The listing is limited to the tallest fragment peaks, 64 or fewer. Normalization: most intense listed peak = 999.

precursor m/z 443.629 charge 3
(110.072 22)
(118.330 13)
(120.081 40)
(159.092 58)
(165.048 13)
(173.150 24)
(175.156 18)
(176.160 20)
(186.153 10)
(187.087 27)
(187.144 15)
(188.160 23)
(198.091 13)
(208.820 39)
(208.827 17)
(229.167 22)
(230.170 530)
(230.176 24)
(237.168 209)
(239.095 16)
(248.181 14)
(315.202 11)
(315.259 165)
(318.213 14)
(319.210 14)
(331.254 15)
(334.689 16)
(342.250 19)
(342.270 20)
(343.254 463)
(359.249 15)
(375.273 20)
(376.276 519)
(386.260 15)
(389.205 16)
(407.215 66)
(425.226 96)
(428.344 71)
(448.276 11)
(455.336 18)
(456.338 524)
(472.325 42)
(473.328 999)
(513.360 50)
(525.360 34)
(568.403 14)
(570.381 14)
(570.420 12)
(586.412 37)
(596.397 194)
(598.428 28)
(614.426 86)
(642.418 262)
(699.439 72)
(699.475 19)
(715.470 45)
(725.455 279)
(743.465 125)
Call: [+229.1629]-LLWTIPK[+229.1629], probability 98%
Molecular formula: C60[13C]8H111N11[15N]2O13 | Backbone bonds with an ion: 6 of 6 | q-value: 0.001 | Protein: Rho GTPase-activating protein 18 (ARHGAP18, Q8N392) | Location: 521-527 | Protein's organism: Homo sapiens | Neutral mass: 1327.865 Da | Residues the ladder does not order: none
Peak labels: y_1 376.276, y_2 473.328, y_2++ 237.168, y_3 586.412, b_1 343.254, b_2 456.338, b_3 642.418, b_4 743.465, y_1-NH3 359.249, y_3-H2O 568.403, b_4-H2O 725.455, a_1 315.259, a_2 428.344, a_3 614.426, a_4 715.470, immonium W 159.092, intact tag 230.170

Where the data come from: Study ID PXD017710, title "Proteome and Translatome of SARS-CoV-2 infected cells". The material is from Homo sapiens. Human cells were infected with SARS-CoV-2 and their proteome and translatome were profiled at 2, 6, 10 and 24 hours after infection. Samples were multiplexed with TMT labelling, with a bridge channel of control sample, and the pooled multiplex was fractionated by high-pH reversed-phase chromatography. Sample details: run type: fraction series; material: cells; fraction: 8. The peptides result from digestion with trypsin. The spectra come from Q Exactive HF, and fragmentation was by HCD.